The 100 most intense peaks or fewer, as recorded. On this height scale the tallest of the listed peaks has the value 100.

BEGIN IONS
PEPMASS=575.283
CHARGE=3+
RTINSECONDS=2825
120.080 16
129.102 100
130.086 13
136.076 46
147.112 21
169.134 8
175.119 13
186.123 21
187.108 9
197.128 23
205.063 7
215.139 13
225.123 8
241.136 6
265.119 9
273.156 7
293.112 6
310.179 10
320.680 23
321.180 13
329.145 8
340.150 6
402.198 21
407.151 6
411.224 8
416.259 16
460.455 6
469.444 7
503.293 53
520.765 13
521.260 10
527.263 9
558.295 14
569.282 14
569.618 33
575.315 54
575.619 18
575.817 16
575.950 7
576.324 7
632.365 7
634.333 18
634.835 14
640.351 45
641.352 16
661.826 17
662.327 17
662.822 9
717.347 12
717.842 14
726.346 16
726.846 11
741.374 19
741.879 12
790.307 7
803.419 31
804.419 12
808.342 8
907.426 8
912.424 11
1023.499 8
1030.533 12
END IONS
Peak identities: 175.119 y1 +R, 416.259 y4 +AVA, 503.293 y5 +S, 640.351 y6 +H, 320.680 y6++, 803.419 y7 +Y, 1030.533 y9 +NL, 661.826 y11++ +YE, 726.346 y12++ +E, 527.263 y13+++ +K, 273.156 b3 +SGK, 402.198 b4 +E, 808.342 b7 +YEN, 717.347 y12-H2O++, 717.842 y12-NH3++, 569.282 prec-H2O+++, 186.123 internal GK, 265.119 internal EY-CO, 293.112 internal EY, 136.076 immonium Y, 321.180 y6++ iso1, 641.352 y6 iso1, 662.327 y11++ iso1, 726.846 y12++ iso1, 804.419 y7 iso1
Plausible peptides:
#1 SGKEYENLYHSAVAR [almost certain]
Elemental formula: C75H114N22O25
Source protein: DNA topoisomerase 3 (topB, A0ABM5M4I6)
Residues: 149-163
Species: Bacillus atrophaeus
Observed mass: 1722.827 Da

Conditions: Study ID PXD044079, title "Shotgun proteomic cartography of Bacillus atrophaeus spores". The biological source of the sample is Bacillus atrophaeus ATCC 9372. Proteins were proteolysed with trypsin. Measurements were performed with Q Exactive HF as the instrument.